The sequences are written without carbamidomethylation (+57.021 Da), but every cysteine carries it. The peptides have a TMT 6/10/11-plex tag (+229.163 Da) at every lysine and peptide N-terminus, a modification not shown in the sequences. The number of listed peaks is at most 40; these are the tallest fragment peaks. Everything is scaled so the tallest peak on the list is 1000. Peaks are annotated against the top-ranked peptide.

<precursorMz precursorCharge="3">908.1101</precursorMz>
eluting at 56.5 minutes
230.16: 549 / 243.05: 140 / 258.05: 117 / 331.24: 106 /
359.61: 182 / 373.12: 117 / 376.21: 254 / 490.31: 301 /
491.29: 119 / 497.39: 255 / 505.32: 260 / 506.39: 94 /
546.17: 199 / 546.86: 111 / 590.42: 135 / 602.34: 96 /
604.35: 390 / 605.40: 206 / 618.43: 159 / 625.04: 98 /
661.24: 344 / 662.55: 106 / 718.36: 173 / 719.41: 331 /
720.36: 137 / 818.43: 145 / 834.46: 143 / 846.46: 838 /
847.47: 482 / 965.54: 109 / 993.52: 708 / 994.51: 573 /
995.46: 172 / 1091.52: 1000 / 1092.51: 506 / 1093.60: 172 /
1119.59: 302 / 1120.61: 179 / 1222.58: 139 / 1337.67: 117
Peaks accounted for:
- 376.21: y1
- 490.31: y2
- 618.43: y3
- 719.41: y4
- 834.46: y5
- 994.51: y6
- 1091.52: y7
- 546.17: y7++
- 1222.58: y8
- 505.32: b3
- 604.35: b4
- 661.24: b5
- 331.24: b5++
- 718.36: b6
- 846.46: b7
- 993.52: b8
- 497.39: b8++
- 590.42: b9++
- 1337.67: b11
- 625.04: b10-H2O++
- 818.43: a7
- 965.54: a8
- 491.29: y2 13C
- 506.39: b3 13C
- 605.40: b4 13C
- 720.36: y4 13C
- 847.47: b7 13C
- 995.46: y6 13C
- 1092.51: y7 13C
ID: AGFVGGQFWSAYMPCDTQNK
Probability correct: 99%
Monoisotopic mass: 2721.3085 Da; Precursor error: -0.0 ppm; Bond coverage: 16 of 19; Protein's organism: Mus musculus; Measured neutral mass: 2721.308 Da

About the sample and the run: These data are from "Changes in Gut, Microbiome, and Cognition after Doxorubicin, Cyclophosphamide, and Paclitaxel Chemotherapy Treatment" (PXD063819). The biological material was derived from Mus musculus. The peptides result from digestion with trypsin. Instrument used: Orbitrap Eclipse. Fragment masses are of low resolution, good to about 0.5 m/z.